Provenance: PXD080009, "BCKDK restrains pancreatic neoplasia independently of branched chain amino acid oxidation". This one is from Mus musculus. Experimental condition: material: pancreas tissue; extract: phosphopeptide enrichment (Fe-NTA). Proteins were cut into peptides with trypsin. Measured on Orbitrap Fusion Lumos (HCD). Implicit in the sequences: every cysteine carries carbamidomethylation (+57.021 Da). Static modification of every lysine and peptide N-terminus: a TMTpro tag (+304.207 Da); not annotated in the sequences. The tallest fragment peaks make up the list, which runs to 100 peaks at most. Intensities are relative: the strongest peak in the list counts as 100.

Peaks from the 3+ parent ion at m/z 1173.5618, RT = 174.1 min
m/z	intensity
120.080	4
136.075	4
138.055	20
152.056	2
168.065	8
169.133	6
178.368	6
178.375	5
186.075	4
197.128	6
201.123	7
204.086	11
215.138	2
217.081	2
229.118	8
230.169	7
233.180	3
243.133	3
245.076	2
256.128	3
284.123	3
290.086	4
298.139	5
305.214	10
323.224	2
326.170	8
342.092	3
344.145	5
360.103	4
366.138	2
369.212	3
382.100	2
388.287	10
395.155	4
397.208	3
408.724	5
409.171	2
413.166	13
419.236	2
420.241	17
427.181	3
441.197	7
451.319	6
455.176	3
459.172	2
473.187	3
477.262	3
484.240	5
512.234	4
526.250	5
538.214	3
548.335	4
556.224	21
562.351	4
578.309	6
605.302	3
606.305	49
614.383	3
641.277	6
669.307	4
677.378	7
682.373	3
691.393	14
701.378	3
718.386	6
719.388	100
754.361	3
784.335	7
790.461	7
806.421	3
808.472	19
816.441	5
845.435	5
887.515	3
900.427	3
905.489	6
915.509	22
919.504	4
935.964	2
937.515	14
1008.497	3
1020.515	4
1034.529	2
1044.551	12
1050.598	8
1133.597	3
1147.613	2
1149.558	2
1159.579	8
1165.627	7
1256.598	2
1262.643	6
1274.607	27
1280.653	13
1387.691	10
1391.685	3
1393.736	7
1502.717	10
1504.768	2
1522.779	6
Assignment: DGELPVEDDIDLS(+79.97)DVELDDLEKDEL [very strong]
Precursor mass error: +0.4 ppm
Share of listed intensity explained: 69%
Backbone bonds with an ion: 18 of 24
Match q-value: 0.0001
Protein: Protein disulfide-isomerase A6 (Pdia6, Q922R8)
Protein's organism: Mus musculus
Labelled peaks:
719.388	b4
606.305	b3
1274.607	b9
915.509	b6
556.224	PVEDD internal
808.472	y4
420.241	b1
691.393	a4
937.515	y5
1280.653	y8
1044.551	b7
1387.691	b10
1502.717	b11
305.214	tag ion
229.118	VE internal
1159.579	b8
1050.598	y6
326.170	PVE internal
677.378	EKD internal
1393.736	y9
441.197	PVED internal
1165.627	y7
790.461	y4-H2O
201.123	VE-CO internal
1522.779	y10
578.309	a3
1262.643	y8-H2O
197.128	PV internal
169.133	PV-CO internal
344.145	VED internal
816.441	b5
919.504	y5-H2O
360.103	EDD internal
548.335	KD internal
562.351	EK internal
669.307	PVEDDI internal
887.515	a6
342.092	EDD-H2O internal
701.378	b4-H2O
243.133	y2-H2O
477.262	b2
397.208	GELP internal
806.421	EKDE internal
473.187	EDDI internal
1256.598	b9-H2O
1147.613	y7-H2O
1504.768	y10-H2O
245.076	ED internal
382.100	S(+79.97)DV internal
459.172	VEDD internal
217.081	ED-CO internal